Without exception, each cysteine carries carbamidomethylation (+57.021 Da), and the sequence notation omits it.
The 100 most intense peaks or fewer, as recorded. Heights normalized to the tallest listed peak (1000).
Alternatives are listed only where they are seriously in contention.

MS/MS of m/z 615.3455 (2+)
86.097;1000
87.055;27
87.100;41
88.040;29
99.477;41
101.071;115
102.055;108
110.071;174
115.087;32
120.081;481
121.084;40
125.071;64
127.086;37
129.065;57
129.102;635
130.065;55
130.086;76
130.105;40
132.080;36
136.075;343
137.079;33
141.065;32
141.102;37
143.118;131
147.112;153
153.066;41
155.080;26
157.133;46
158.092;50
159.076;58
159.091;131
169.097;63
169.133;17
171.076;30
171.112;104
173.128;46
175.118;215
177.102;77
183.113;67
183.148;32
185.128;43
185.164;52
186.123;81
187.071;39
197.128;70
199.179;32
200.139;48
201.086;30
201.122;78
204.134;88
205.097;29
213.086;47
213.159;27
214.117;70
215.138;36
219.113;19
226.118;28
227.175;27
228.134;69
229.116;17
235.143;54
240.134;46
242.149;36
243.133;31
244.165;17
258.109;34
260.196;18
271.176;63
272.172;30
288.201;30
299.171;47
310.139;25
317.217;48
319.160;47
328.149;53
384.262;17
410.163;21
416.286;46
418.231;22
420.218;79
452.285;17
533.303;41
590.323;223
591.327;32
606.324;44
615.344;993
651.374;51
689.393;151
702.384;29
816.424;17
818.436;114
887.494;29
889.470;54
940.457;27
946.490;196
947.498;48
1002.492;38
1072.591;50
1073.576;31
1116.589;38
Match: LGLGAEVGISTGR [99%]
Mods: none
Elemental formula: C52H92N16O18
Precursor mass error: -0.9 ppm
Matched intensity: 44%
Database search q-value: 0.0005
Protein: Delta-1-pyrroline-5-carboxylate synthase (P5CS, B7GBH2)
Protein positions: 688-700
Precursor neutral mass: 1228.676 Da
Peak labels: 86.097 L/I immonium, 87.100 L/I immonium isotope, 102.055 E immonium, 143.118 a2, 158.092 y1-NH3, 171.112 b2, 175.118 y1, 228.134 internal-GLG, 242.149 internal-LGA, 258.109 internal-GAE, 299.171 internal-GLGA, 420.218 y4, 533.303 y5, 590.323 y6, 591.327 y6 isotope, 615.344 parent++, 689.393 y7, 818.436 y8, 889.470 y9, 946.490 y10, 947.498 y10 isotope, 1116.589 y12

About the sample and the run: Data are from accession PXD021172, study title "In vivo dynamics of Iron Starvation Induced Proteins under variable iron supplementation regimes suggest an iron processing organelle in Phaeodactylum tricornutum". Origin (species): Phaeodactylum tricornutum. Sample details: material: cells. The enzyme used for digestion was trypsin. Instrument = Q Exactive Plus.